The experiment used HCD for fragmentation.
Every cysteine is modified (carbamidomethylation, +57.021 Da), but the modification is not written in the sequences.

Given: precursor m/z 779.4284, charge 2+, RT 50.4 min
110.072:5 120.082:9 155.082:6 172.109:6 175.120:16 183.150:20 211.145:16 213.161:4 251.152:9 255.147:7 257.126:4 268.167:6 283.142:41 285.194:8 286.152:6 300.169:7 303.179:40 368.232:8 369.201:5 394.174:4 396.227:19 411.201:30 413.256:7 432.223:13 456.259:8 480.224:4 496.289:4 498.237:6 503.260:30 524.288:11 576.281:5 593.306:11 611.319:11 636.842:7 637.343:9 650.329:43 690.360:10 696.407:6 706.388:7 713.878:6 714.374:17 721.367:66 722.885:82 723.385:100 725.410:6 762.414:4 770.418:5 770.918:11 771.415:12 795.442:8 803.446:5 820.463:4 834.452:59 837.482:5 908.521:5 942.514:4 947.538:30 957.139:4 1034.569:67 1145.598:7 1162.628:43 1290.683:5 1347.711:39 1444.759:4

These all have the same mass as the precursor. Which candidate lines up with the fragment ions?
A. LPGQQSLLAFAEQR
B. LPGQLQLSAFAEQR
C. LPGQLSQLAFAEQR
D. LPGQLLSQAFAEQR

Final answer: A, LPGQQSLLAFAEQR.

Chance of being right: 99%
Peaks accounted for:
- 175.12: y1
- 303.18: y2
- 432.22: y3
- 503.26: y4
- 650.33: y5
- 721.37: y6
- 834.45: y7
- 947.54: y8
- 1034.57: y9
- 1162.63: y10
- 1290.68: y11
- 1347.71: y12
- 1444.76: y13
- 722.89: y13++
- 211.15: b2
- 268.17: b3
- 396.23: b4
- 524.29: b5
- 611.32: b6
- 837.48: b8
- 908.52: b9
- 286.15: y2-NH3
- 1145.60: y10-NH3
- 636.84: y11-H2O++
- 713.88: y13-H2O++
- 714.37: y13-NH3++
- 593.31: b6-H2O
- 706.39: b7-H2O
- 820.46: b8-NH3
- 183.15: a2
- 368.23: a4
- 496.29: a5
- 770.42: prec-H2O++
- 770.92: prec-NH3++
- 155.08: int(PG)
- 257.13: int(QQ)
- 283.14: int(PGQ)
- 411.20: int(PGQQ)
- 498.24: int(PGQQS)
- 120.08: imm. F
- 637.34: y11-H2O++ M+1
- 723.39: y13++ M+1
- 771.42: prec-NH3++ M+1